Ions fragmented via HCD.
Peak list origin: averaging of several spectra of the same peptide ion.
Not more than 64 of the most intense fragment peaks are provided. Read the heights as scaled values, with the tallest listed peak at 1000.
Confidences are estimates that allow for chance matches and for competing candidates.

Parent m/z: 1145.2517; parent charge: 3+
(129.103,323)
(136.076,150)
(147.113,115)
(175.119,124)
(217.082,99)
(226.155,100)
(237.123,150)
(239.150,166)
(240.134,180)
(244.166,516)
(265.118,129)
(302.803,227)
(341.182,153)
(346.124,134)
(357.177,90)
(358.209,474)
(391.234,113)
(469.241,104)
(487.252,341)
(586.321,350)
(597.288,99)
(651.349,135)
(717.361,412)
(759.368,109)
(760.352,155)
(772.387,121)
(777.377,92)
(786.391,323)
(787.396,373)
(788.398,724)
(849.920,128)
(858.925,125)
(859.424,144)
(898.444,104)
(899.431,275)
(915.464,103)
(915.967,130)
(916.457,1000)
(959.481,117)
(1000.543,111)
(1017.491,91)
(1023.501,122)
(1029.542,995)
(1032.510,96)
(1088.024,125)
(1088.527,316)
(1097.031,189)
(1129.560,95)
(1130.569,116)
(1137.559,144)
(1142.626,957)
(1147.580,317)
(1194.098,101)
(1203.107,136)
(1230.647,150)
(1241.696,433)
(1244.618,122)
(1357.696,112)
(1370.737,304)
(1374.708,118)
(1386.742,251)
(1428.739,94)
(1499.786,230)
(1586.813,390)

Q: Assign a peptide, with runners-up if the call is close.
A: QKEDLYKELNLADSSLSEEVLIQAMVENPK (prob. 99%)

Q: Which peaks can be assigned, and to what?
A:
916.457: y8
1029.542: y9
1142.626: y10
788.398: y7
244.166: y2
358.209: y3
1241.696: y11
717.361: y6
1586.813: y14
586.321: y5
487.252: y4
129.103: y1-H2O
1088.527: b19-NH3^2
1370.737: y12
899.431: y8-NH3
1499.786: y13
1097.031: b19^2
240.134: b2-NH3
239.150: b2-H2O
760.352: b6-NH3
341.182: y3-NH3
136.076: imm Y
859.424: b15-NH3^2
1137.559: b20-H2O^2
1203.107: b21^2
346.124: internal SEE
915.967: b16-NH3^2
1088.024: b19-H2O^2
858.925: b15-H2O^2
1244.618: b10-NH3
1023.501: b18-H2O^2
772.387: b13-NH3^2
959.481: b17-NH3^2
1130.569: b9-NH3
147.113: y1
1357.696: b11-NH3
759.368: b6-H2O
898.444: y8-H2O
469.241: y4-H2O
915.464: b16-H2O^2
1194.098: b21-H2O^2
226.155: y2-H2O
597.288: b5-NH3
217.082: internal SE
1032.510: b18^2
1428.739: b12-NH3
777.377: b6
1017.491: b8-NH3
357.177: internal ELN

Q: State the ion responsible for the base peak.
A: Ion y8 is the peak at m/z 916.457: the last 8 residues (QAMVENPK), charge 1+.

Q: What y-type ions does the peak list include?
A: y1, y2, y3, y4, y5, y6, y7, y8, y9, y10, y11, y12, y13 and y14.

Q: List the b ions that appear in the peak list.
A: b6, b18, b19 and b21.